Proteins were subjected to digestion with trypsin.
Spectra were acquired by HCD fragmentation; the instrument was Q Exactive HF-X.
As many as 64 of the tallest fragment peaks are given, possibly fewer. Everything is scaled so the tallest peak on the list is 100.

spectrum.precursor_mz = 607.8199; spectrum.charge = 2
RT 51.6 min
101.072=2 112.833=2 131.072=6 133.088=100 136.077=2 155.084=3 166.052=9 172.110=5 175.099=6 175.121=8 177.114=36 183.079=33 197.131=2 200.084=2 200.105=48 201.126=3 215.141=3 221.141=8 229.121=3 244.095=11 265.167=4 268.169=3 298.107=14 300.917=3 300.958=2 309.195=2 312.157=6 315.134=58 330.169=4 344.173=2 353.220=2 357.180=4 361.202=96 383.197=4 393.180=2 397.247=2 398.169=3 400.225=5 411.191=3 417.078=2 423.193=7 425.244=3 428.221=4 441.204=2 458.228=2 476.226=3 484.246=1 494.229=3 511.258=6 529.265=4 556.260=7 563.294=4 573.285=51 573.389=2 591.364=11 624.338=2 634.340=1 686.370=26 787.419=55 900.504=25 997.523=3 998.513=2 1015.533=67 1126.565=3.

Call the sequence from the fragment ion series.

Precursor record: m/z 607.8199 | charge 2+ | neutral mass 1213.625 Da.

From a start of water plus a proton (19.018), the y ions read from the C-terminal end:
y1 175.121: +156.103 = R
y2 361.202: +186.081 = W
y3 476.226: +115.024 = D
y4 573.285: +97.059 = P
y5 686.370: +113.085 = L/I
y6 787.419: +101.049 = T
y7 900.504: +113.085 = L/I
y8 1015.533: +115.029 = D
Subtract the last y ion from the whole peptide (MH+): 199.10 = a gap, perhaps A + Q

For the b series, read from the N-terminus and start from a proton (1.007):
b2 200.105: +199.098 = a gap, perhaps A + Q
b3 315.134: +115.029 = D
b4 428.221: +113.087 = L/I
b5 529.265: +101.044 = T

So far the sequence reads [gap 199.098]DLTLPDWR, with masses in place of the unread parts. I and L are not distinguished.

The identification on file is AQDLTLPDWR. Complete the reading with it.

199.098 Da is AQ, whose residues add up to 199.096.
Total: 1213.609 Da calculated, 1213.625 Da from the precursor.

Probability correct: 0.99
Annotated peaks: 361.20 is y2 | 1015.53 is y8 | 315.13 is b3 | 787.42 is y6 | 573.29 is y4 | 200.11 is b2 | 183.08 is b2-NH3 | 686.37 is y5 | 900.50 is y7 | 298.11 is b3-NH3 | 244.10 is QD internal | 175.12 is y1 | 556.26 is y4-NH3 | 511.26 is b5-H2O | 312.16 is DLT-H2O internal | 400.23 is a4 | 172.11 is a2 | 428.22 is b4 | 330.17 is DLT internal | 357.18 is QDL internal | 529.27 is b5 | 563.29 is y9-H2O(2+) | 201.13 is DL-CO internal | 229.12 is DL internal | 1126.57 is y9-NH3 | 997.52 is y8-H2O | 411.19 is b4-NH3 | 476.23 is y3 | 215.14 is LT internal | 344.17 is y2-NH3 | 998.51 is y8-NH3 | 197.13 is LT-H2O internal | 624.34 is b6-H2O | 101.07 is Imm-Q | 458.23 is QDLT internal